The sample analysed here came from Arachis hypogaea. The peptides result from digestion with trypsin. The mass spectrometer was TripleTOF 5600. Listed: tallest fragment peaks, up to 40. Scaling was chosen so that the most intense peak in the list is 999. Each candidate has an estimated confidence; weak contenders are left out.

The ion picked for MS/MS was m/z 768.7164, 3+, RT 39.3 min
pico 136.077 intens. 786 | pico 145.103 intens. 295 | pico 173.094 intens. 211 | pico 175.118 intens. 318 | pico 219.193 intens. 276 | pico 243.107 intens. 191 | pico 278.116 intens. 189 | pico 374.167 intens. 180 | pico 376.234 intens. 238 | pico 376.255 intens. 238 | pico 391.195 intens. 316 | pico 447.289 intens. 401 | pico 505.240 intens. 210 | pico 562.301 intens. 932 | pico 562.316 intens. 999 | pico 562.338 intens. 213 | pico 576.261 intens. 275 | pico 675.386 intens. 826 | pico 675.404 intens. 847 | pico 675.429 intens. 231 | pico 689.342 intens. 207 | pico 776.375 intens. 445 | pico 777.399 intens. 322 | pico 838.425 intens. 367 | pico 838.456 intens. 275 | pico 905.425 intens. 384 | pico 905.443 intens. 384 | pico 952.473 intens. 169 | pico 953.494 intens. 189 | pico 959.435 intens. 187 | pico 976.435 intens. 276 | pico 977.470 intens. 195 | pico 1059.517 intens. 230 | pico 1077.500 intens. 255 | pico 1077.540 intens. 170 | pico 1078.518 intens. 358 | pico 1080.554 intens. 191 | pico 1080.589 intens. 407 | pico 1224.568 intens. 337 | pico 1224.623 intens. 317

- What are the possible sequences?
  [iTRAQ8plex]-AADIYNQFTAESLANSER, very strong

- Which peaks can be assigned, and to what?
  562.32 = b3 | 675.40 = b4 | 136.08 = imm. Y | 776.38 = y7 | 447.29 = b2 | 905.43 = y8 | 1224.57 = y11 | 175.12 = y1 | 391.20 = y3 | 838.46 = b5 | 1077.50 = y10 | 376.26 = b1 | 1059.52 = y10-18 | 505.24 = y4 | 243.11 = int(NQ) | 1080.55 = b7 | 959.44 = y9-17 | 374.17 = y3-17